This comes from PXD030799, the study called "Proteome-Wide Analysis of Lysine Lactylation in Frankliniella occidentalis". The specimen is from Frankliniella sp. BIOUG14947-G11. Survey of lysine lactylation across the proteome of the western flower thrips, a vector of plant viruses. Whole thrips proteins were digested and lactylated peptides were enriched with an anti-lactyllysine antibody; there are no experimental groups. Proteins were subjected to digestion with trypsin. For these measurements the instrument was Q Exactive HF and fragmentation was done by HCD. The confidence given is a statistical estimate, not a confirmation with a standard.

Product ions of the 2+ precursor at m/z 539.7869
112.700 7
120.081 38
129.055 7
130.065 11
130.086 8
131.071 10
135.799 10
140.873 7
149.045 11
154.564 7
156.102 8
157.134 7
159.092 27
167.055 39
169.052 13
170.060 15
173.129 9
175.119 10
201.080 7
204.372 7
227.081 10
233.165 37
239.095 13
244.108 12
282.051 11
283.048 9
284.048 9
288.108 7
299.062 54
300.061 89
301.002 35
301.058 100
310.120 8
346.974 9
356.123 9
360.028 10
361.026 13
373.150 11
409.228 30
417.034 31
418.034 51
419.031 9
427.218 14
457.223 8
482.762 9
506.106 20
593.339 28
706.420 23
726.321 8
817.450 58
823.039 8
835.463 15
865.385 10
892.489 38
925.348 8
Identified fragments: F immonium at 120.08, W immonium at 159.09, y1 at 175.12, b2 at 244.11, b3 at 373.15, y6-H2O++ at 409.23, y4 at 593.34, y5 at 706.42, y6-H2O at 817.45, y6 at 835.46, y7 at 892.49
Candidate: WGELAK(lac)FR
ID confidence: 90%
Modified residues: lactylation on K6
Elemental formula: C51H75N13O13
Calculated mass: 1077.5607 Da
Matched intensity: 27%
Bond coverage: 5 of 7
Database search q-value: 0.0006
Order not fixed by the main ion series: A5-F7